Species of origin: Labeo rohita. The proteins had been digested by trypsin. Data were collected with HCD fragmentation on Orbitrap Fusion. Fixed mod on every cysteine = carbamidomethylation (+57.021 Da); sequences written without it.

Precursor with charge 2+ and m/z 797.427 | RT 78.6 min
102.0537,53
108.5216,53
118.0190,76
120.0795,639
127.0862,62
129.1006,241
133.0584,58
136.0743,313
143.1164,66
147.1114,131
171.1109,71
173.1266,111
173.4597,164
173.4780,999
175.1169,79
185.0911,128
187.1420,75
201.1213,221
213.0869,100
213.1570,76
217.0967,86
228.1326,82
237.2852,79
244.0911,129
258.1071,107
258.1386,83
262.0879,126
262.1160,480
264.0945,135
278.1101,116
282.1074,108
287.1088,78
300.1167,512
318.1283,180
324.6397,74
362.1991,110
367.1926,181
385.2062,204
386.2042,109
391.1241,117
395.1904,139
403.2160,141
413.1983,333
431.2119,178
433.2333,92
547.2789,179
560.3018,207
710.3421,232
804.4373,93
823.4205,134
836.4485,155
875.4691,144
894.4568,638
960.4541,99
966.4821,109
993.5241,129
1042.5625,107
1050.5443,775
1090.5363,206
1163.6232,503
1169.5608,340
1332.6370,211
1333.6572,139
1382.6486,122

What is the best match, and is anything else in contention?
ETSIIGVALYNATNK
Match confidence: 99%
Not ruled out: none found

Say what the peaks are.
1050.5443 is y10; 894.4568 is y8; 300.1167 is b3-H2O; 1163.6232 is y11; 413.1983 is b4-H2O; 136.0743 is imm. Y; 129.1006 is y1-H2O; 710.3421 is y6; 318.1283 is b3; 547.2789 is y5; 431.2119 is b4; 403.2160 is y7-H2O^2+; 823.4205 is y7; 147.1114 is y1; 993.5241 is y9; 362.1991 is y3; 213.0869 is b2-H2O; 433.2333 is y4; 228.1326 is internal GVA; 102.0537 is a1

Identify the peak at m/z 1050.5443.
The identity of the m/z 1050.5443 peak is y10: the last 10 residues (GVALYNATNK), charge 1+.